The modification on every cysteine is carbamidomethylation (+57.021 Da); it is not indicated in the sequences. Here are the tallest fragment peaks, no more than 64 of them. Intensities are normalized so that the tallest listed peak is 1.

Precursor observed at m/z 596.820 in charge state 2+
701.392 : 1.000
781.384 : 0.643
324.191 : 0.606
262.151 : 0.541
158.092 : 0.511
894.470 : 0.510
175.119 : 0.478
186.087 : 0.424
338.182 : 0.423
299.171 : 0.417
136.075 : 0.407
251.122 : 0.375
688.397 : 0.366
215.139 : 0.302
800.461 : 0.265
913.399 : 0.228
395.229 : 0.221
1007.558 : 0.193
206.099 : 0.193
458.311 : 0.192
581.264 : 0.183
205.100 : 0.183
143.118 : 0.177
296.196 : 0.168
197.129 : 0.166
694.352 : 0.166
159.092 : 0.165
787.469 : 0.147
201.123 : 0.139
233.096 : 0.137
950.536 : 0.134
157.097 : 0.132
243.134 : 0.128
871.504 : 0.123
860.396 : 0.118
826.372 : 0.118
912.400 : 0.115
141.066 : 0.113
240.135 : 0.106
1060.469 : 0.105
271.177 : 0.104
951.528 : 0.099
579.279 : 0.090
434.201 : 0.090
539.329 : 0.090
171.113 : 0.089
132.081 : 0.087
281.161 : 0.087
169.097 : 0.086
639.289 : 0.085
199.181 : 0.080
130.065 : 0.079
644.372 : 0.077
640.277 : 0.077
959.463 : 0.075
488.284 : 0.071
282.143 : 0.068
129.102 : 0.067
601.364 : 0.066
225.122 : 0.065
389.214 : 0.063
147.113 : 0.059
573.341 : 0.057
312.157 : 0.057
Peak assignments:
ion	m/z
y1 +R	175.119
y2 +S	262.151
y4 +GD	434.201
y5 +F	581.264
y6 +L	694.352
y7 +S	781.384
y8 +L	894.470
y9 +L	1007.558
b2 +NA	186.087
b3 +L	299.171
b3-18	281.161
b3-17	282.143
b4-17	395.229
a2	158.092
a3	271.177
Best match: NALLSLFGDSR (very high, 99%)
Modifications: none
Chemical formula: C52H85N15O17
Calculated mass: 1191.6248 Da
Share of listed intensity explained: 36%
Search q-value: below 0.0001
Measured neutral mass: 1191.625 Da
Stretches of unproven order: N1-A2, G8-D9

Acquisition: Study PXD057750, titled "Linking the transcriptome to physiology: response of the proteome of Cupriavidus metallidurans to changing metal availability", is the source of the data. Sampled organism(s): Cupriavidus metallidurans CH34. The sample: medium: Tris-buffered mineral salt medium with sodium gluconate. Digestion: trypsin. Instrument = Orbitrap Exploris 480; fragmentation = HCD.